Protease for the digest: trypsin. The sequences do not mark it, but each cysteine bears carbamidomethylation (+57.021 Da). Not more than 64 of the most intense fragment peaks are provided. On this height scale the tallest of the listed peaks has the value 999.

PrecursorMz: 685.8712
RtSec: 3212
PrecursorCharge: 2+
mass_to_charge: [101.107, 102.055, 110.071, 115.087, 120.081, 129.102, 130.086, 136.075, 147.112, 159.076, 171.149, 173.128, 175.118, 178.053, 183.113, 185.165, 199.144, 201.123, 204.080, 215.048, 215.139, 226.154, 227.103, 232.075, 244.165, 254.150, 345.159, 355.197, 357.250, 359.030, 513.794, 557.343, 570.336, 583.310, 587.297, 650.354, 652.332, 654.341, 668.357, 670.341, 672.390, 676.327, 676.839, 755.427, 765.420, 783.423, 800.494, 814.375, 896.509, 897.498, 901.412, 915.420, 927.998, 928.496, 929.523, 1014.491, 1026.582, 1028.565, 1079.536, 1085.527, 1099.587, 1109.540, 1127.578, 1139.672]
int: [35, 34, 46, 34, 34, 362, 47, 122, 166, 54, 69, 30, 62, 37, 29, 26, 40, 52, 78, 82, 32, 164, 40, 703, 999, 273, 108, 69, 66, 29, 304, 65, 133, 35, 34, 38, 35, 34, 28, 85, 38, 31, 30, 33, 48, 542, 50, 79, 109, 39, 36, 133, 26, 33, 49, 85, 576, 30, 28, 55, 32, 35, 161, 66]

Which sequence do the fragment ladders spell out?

The precursor at m/z 685.8712 with charge 2+ has a neutral mass of 1369.728 Da.

Stepping through the y ions from the C-terminus, beginning from water plus a proton (19.018):
y1 147.112: +128.094 = K
y2 244.165: +97.053 = P
y3 357.250: +113.085 = L/I
y? 672.390: +315.140 = perhaps E + W (order unknown)
y? 800.494: +128.104 = K
y? 929.523: +129.029 = E
y? 1026.582: +97.059 = P
y? 1139.672: +113.090 = L/I
From the last y ion up to MH+: 231.06 = perhaps A + C(+57.02) (order unknown)

b series, read from the N-terminus, starting from a proton (1.007):
b2 232.075: +231.068 = perhaps A + C(+57.02) (order unknown)
b3 345.159: +113.084 = L/I
b? 814.375: +469.216 = an unassigned stretch
b? 901.412: +87.037 = S
b? 1014.491: +113.079 = L/I
b? 1127.578: +113.087 = L/I
What is left from the last b ion to MH+ less water: 225.15 = perhaps K + P (order unknown)

From b 814.375, y 672.390 and the neutral mass: 115.02 = D

Reading, N- to C-terminus: (231.068 Da)LPEKDSLLPK (unresolved stretches are given as masses). Each L may be isoleucine.

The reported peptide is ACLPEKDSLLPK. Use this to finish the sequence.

- AC(+57.02): calculated 231.068, observed 231.068
Whole peptide: calculated 1369.728 Da, measured 1369.728.

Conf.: 0.99
Labelled peaks: 101.107 -> immonium K, 102.055 -> immonium E, 129.102 -> y1-H2O, 130.086 -> y1-NH3, 147.112 -> y1, 173.128 -> int(SL-CO), 183.113 -> int(SL-H2O), 201.123 -> int(SL), 204.080 -> a2, 226.154 -> y2-H2O, 227.103 -> int(PE), 232.075 -> b2, 244.165 -> y2, 345.159 -> b3, 355.197 -> int(PEK), 357.250 -> y3, 513.794 -> y9 2+, 570.336 -> y10 2+, 650.354 -> y11 2+, 670.341 -> int(PEKDSL), 672.390 -> y6, 800.494 -> y7, 814.375 -> b7, 901.412 -> b8, 929.523 -> y8, 1014.491 -> b9, 1026.582 -> y9, 1099.587 -> a10, 1127.578 -> b10, 1139.672 -> y10